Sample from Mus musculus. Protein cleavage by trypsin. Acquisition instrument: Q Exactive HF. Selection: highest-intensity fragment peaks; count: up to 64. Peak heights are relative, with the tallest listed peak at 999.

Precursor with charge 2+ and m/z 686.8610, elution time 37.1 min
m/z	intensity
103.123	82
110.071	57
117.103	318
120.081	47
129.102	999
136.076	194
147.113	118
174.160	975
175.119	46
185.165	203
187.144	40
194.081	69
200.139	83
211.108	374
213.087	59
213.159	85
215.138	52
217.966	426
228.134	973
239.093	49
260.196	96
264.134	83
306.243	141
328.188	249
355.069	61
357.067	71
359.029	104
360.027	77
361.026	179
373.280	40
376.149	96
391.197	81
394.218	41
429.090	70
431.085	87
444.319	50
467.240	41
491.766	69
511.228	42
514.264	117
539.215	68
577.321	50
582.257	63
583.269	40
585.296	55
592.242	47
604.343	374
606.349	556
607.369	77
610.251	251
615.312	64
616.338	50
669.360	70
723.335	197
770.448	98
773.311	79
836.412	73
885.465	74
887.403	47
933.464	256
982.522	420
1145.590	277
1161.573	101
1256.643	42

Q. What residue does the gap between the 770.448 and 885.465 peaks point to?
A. Observed 115.017, residue mass 115.027, matched to aspartate (D).

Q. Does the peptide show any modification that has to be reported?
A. No, nothing to report.

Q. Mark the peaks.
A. {"147.113": "y1 +K", "260.196": "y2 +I", "373.280": "y3 +I", "444.319": "y4 +A", "770.448": "y6 +YY", "885.465": "y7 +D", "982.522": "y8 +P", "491.766": "y8++", "1145.590": "y9 +Y", "228.134": "b2 +VQ", "391.197": "b3 +Y", "129.102": "y1-H2O", "211.108": "b2-NH3", "200.139": "a2", "376.149": "internal YPD", "539.215": "internal YPDY", "610.251": "internal PDYYA", "723.335": "internal PDYYAI", "136.076": "immonium Y"}

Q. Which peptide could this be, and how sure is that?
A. {"VQYPDYYAIIK": "secure, 99%"}

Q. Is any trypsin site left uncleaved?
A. None were missed.

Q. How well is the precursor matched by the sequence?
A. Since the calculated m/z is 686.8610, the error works out to 0.0 ppm.